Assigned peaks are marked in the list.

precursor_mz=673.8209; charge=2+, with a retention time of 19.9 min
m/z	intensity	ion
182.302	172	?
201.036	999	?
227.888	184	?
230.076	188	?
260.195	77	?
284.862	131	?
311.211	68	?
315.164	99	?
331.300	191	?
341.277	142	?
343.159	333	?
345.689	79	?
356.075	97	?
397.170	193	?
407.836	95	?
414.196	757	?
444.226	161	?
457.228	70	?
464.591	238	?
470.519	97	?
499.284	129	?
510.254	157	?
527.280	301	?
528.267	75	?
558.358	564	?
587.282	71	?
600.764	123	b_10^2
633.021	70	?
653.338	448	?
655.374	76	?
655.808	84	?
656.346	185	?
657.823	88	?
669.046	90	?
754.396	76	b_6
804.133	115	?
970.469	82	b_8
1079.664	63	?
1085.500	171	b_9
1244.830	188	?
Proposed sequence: RLEFHATN[Deamidated]DN[Deamidated]K - 40%

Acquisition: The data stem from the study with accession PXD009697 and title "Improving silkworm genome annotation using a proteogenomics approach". Taxonomy: Bombyx mori. Proteogenomic reannotation of the silkworm genome using about 9.8 million mass spectra pooled from earlier proteomics analyses of many silkworm tissues (silk glands, gonads, head, brain, endocrine glands, hemolymph, fat body, embryo) of domestic silkworm and posterior silk gland of wild silkworm. Spectra were searched to find new genes, splice variants and corrected gene models. Protease: trypsin. Acquired on LTQ Orbitrap.